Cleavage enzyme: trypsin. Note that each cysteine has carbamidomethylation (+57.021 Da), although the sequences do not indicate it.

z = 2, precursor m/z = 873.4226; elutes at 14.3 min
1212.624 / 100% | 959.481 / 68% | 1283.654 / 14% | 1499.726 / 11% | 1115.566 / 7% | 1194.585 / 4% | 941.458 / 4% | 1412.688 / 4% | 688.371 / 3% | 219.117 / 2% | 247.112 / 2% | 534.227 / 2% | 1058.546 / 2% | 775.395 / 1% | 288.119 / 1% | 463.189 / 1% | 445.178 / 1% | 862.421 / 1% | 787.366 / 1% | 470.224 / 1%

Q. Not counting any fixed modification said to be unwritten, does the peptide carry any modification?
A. Yes. What should be reported: oxidation on M1.

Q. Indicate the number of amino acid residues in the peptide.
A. It contains 17 residues.

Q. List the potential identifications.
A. M[+15.9949]VSEAPGVPSSPSTEVR
Reliability: very strong, 99%

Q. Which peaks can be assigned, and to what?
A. a2 = 219.12, b2 = 247.11, internal SEA = 288.12, b4-H2O = 445.18, b4 = 463.19, b5-CH4SO = 470.22, b5 = 534.23, y6 = 688.37, y7 = 775.40, b8 = 787.37, y8 = 862.42, y9-H2O = 941.46, y9 = 959.48, y10 = 1058.55, y11 = 1115.57, y12 = 1212.62, y13 = 1283.65, y14 = 1412.69, y15 = 1499.73

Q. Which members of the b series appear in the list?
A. b2, b4, b5 and b8.

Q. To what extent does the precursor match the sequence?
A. Computed m/z 873.4224, giving +0.3 ppm error.